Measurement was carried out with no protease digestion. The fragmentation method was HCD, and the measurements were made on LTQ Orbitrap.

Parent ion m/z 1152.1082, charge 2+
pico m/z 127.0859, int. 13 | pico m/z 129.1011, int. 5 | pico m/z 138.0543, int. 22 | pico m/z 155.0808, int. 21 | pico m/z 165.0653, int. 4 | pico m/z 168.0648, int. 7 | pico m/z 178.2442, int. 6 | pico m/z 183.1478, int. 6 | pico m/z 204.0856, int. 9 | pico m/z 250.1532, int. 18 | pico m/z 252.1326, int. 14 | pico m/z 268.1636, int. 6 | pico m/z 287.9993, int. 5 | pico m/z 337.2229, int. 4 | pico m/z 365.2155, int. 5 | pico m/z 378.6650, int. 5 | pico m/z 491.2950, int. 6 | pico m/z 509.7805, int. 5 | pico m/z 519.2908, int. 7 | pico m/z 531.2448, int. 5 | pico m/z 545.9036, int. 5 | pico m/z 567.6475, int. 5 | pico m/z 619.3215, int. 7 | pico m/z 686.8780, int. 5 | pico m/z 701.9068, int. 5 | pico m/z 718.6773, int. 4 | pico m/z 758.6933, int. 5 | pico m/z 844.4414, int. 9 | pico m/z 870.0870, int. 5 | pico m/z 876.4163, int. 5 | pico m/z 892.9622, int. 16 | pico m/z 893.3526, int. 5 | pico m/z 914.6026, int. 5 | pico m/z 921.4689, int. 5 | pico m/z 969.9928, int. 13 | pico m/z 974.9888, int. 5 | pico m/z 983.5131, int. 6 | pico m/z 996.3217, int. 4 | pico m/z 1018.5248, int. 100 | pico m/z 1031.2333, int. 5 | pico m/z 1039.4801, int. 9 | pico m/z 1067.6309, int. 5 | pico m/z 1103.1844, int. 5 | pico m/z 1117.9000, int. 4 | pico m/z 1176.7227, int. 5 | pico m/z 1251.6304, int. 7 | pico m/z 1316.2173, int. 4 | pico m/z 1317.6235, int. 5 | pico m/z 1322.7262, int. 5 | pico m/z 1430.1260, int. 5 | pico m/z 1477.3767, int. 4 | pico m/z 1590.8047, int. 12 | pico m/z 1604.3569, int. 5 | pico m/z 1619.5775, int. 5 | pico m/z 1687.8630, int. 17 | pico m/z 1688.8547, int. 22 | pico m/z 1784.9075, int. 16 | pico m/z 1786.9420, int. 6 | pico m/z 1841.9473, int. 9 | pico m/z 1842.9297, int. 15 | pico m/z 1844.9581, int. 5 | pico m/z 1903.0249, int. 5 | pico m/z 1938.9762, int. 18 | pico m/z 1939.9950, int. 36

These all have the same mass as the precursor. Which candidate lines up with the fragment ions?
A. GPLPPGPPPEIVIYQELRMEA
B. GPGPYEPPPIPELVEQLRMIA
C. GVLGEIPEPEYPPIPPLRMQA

Answer: A (GPLPPGPPPEIVIYQELRMEA). b and y ions matched to peaks: 18 for A, 1 for B and 0 for C.

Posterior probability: 99%
What each peak is: 619.3215 (y5) | 876.4163 (y7 +QE) | 1039.4801 (y8 +Y) | 1251.6304 (y10 +VI) | 1590.8047 (y13 +PEI) | 1687.8630 (y14 +P) | 844.4414 (y14++) | 1784.9075 (y15 +P) | 892.9622 (y15++) | 1841.9473 (y16 +G) | 921.4689 (y16++) | 1938.9762 (y17 +P) | 969.9928 (y17++) | 1018.5248 (y18++ +P) | 155.0808 (b2 +GP) | 268.1636 (b3 +L) | 365.2155 (b4 +P) | 519.2908 (b6 +PG) | 250.1532 (b3-H2O) | 127.0859 (a2) | 337.2229 (a4) | 491.2950 (a6) | 252.1326 (internal PPG) | 1688.8547 (y14 isotope) | 1939.9950 (y17 isotope)